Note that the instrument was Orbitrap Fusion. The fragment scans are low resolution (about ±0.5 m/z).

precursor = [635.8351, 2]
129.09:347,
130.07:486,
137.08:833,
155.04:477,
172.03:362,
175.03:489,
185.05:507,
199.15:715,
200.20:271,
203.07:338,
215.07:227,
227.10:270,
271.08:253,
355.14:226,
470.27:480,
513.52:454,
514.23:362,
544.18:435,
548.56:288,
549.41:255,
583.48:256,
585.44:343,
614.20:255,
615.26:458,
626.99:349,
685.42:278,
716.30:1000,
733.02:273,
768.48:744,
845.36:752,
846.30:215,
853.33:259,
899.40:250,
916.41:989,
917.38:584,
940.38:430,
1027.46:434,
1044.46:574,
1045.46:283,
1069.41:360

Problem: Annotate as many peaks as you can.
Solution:
mz,ion
185.05,y1
199.15,a2
227.10,b2
355.14,b3
544.18,y5
615.26,y6
626.99,p-H2O++
716.30,y7
845.36,y8
846.30,y8 13C
899.40,y9-NH3
916.41,y9
917.38,y9 13C
1044.46,y10
1045.46,y10 13C

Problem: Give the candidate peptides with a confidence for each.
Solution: LLQAETASNSAR(+10.01) (prob. 99%)

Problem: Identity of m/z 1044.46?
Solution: At m/z 1044.46: y10, corresponding to the last 10 residues (QAETASNSAR), charge 1+.

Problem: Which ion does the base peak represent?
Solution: It is y7 at m/z 716.30: the last 7 residues (TASNSAR), charge 1+.

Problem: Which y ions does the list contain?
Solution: y1, y5, y6, y7, y8, y9 and y10.

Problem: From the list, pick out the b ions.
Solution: b2 and b3.